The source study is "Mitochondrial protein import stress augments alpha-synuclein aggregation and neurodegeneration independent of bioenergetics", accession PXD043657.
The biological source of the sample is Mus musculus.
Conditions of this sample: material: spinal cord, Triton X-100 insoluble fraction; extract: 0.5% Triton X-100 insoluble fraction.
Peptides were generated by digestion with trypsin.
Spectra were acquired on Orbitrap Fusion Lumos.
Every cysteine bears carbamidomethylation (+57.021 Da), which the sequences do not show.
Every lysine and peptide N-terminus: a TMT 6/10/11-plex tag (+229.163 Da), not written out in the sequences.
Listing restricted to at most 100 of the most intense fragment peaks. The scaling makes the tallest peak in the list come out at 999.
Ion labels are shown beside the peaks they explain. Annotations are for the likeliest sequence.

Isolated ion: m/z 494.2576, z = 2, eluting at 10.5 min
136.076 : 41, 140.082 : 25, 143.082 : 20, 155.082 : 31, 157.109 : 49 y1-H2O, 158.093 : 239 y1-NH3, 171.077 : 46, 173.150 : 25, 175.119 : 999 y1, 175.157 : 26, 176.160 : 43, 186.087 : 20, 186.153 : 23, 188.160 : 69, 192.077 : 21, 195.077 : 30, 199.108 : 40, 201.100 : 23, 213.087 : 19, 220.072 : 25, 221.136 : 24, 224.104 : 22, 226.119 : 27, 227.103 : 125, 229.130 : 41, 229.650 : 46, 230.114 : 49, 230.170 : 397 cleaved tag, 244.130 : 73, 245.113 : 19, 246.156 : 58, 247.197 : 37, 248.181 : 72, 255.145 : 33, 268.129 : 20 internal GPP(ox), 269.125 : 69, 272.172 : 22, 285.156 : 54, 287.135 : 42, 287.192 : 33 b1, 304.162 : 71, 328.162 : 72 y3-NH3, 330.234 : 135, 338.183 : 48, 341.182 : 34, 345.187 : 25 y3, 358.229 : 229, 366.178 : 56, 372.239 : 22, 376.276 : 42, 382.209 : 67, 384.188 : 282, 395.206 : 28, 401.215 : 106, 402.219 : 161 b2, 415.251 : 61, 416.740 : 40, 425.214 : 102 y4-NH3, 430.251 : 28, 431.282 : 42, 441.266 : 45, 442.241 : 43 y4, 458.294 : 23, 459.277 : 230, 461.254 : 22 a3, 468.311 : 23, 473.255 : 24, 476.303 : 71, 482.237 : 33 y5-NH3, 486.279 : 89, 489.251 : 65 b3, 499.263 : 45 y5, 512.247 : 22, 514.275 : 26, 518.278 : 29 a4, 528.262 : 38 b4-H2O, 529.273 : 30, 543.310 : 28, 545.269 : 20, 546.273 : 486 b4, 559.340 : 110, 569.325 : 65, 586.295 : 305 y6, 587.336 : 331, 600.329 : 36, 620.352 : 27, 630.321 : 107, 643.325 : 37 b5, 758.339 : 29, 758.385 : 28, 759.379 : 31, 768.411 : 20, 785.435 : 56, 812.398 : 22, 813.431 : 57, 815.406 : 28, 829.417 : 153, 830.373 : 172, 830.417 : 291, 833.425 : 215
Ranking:
- GDSGPP(ox)GR	75%
- something else	25%
Measured neutral mass: 986.501 Da